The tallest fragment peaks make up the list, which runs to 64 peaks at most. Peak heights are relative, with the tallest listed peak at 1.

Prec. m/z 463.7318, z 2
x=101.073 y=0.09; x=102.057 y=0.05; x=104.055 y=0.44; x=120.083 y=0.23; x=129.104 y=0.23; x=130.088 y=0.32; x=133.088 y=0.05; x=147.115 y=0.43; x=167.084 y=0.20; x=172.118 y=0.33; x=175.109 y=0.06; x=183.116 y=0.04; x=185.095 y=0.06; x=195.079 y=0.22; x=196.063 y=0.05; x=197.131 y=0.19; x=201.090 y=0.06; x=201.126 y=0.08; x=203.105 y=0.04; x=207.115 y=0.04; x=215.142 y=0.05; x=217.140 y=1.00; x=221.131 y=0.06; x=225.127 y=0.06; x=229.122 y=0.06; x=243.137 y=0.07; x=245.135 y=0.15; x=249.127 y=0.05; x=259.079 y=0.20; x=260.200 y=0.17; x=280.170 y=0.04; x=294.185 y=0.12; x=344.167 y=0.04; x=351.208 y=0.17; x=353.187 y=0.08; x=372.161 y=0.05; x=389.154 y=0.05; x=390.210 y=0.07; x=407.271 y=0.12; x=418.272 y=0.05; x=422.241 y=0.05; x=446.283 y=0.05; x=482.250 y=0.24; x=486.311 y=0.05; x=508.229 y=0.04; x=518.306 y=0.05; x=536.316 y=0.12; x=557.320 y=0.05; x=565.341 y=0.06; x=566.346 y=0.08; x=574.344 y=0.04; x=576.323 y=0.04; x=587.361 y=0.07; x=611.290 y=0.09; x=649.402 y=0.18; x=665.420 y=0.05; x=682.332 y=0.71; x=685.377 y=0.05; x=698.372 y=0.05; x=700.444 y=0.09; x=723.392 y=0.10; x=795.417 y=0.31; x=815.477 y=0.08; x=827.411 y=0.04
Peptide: MLAEMGFK (0.90)
Mass error: +9.6 ppm; Share of listed intensity explained: 54%; Cleavages seen: 7 of 7; Order not shown by the fragments: none
Annotated peaks: 147.115 -> y1 | 294.185 -> y2 | 351.208 -> y3 | 482.250 -> y4 | 611.290 -> y5 | 682.332 -> y6 | 795.417 -> y7 | 245.135 -> b2 | 129.104 -> y1-H2O | 130.088 -> y1-NH3 | 217.140 -> a2 | 201.090 -> internal-AE | 389.154 -> internal-AEMG | 102.057 -> immonium E | 104.055 -> immonium M | 120.083 -> immonium F

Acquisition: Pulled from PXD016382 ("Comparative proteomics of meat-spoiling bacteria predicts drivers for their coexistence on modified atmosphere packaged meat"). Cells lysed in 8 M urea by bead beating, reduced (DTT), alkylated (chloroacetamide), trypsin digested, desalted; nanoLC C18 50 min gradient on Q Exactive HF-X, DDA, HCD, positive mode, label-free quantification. The proteins were cleaved with trypsin. Note that the data were acquired on Q Exactive HF-X with HCD fragmentation.